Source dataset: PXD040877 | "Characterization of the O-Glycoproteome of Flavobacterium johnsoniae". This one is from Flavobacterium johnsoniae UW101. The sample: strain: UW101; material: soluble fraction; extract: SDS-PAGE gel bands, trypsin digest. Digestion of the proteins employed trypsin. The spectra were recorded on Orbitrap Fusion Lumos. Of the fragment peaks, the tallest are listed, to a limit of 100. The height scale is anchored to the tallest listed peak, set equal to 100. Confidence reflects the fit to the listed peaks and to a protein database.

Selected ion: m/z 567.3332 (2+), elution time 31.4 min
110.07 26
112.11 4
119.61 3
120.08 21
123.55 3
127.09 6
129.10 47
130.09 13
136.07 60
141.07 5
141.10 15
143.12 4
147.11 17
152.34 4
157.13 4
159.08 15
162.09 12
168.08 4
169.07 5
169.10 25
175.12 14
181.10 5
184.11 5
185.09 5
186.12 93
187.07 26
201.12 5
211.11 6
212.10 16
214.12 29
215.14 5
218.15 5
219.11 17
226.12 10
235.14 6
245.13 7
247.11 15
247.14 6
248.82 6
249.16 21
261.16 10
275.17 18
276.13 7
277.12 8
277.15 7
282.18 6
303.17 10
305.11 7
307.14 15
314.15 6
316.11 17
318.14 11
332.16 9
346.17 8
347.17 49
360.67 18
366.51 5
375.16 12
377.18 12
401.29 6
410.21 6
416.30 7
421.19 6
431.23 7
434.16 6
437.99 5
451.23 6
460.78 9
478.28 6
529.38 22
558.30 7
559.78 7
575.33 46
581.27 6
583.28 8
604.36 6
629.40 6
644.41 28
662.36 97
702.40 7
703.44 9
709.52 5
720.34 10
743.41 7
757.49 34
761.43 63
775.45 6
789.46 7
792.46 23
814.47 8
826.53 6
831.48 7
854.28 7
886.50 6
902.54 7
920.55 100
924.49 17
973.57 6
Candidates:
1) NVYIDLLRK [99%]
Elemental formula: C52H88N14O14
Theoretical neutral mass: 1132.6604 Da
Explained intensity: 33%
Cleavages seen: 6 of 8
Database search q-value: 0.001
Order not shown by the fragments: N1-V2, L7-R8
Peak labels:
* 129.10 = y1-H2O
* 130.09 = y1-NH3
* 136.07 = immonium Y
* 147.11 = y1
* 186.12 = a2
* 214.12 = b2
* 377.18 = b3
* 416.30 = y3
* 460.78 = y7^2
* 529.38 = y4
* 644.41 = y5
* 757.49 = y6
* 902.54 = y7-H2O
* 920.55 = y7